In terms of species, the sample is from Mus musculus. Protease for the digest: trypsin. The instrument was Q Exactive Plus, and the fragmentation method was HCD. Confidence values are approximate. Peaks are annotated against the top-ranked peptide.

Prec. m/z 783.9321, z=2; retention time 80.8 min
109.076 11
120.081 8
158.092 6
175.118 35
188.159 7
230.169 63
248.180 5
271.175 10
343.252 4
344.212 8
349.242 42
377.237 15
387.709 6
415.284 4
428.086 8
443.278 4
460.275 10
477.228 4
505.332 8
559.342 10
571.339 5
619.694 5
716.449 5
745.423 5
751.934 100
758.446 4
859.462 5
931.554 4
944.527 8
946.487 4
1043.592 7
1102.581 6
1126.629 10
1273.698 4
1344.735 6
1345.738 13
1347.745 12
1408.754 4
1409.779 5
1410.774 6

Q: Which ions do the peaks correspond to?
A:
175.118,y1 +R
758.446,y7
944.527,y8 +W
1043.592,y9 +V
377.237,b1 +(+229.16)-F
158.092,y1-NH3
271.175,y2-NH3
1126.629,y10-CH4SO
460.275,b2-CH4SO
559.342,b3-CH4SO
745.423,b4-CH4SO
859.462,b5-CH4SO
1102.581,b8-CH4SO
349.242,a1
751.934,p-CH4SO^2+
120.081,immonium F
230.169,intact tag

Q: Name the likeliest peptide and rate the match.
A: (+229.16)-FM(+15.99)VWNSVGIIR
Probability: 0.99

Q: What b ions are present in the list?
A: b1.